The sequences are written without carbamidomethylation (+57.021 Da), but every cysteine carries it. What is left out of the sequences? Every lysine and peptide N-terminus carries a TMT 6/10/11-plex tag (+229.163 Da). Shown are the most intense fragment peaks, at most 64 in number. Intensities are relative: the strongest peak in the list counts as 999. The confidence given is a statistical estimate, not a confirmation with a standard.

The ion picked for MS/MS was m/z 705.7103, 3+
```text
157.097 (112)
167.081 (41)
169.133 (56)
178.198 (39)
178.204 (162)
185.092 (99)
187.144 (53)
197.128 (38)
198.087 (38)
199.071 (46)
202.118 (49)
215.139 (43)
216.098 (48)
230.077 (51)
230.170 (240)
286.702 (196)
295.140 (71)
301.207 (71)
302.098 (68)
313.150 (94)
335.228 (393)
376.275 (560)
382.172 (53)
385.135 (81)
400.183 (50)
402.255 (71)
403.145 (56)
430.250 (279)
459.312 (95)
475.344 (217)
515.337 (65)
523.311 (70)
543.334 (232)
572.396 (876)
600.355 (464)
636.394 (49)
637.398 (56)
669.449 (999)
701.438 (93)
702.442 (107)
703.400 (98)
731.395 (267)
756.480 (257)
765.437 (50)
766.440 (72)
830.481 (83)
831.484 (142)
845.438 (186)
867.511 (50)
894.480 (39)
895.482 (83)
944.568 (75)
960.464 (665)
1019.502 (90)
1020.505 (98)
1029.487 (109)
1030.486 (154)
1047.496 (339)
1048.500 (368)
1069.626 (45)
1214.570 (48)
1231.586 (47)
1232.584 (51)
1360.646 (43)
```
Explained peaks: 376.275 y1 +K, 475.344 y2 +V, 572.396 y3 +P, 286.702 y3^2+, 669.449 y4 +P, 335.228 y4^2+, 756.480 y5 +S, 301.207 b1 +A, 430.250 b2 +E, 543.334 b3 +L, 600.355 b4 +G, 731.395 b5 +M, 845.438 b6 +N, 960.464 b7 +D, 1047.496 b8 +S, 1231.586 b10 +PS, 867.511 y6-NH3, 1029.487 b8-H2O, 402.255 a2, 515.337 a3, 703.400 a5, 1019.502 a8, 157.097 int SP-CO, 167.081 int SP-H2O, 169.133 int PV-CO, 185.092 int SP, 197.128 int PV, 198.087 int SQ-H2O, 216.098 int SQ, 230.077 int ND, 295.140 int PSQ-H2O, 313.150 int PSQ, 400.183 int SPSQ, 230.170 intact tag, 1020.505 a8 isotope, 1048.500 b8 isotope, 1232.584 b10 isotope
Best hit: AELGMNDSPSQSPPVK, 0.99
Mods: only the fixed ones | Chemical formula: C85[13C]8H153N21[15N]2O30S | Calculated mass: 2114.1083 Da | Intensity explained: 80% | Bond coverage: 14 of 15 | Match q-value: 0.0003 | Observed mass: 2114.109 Da | Stretches of unproven order: P9-S10

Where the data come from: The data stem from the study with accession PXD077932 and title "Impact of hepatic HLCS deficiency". Taxonomy: Mus musculus. Experimental condition: run type: fraction series; material: liver; genotype: Hlcs floxed; time: 24 h fasted; tmt mix: eGFP-injected control and iCre-injected Hlcs liver knockout; fraction: 14. Peptides were produced with trypsin as the protease. Instrument: Orbitrap Fusion Lumos; fragmentation: HCD.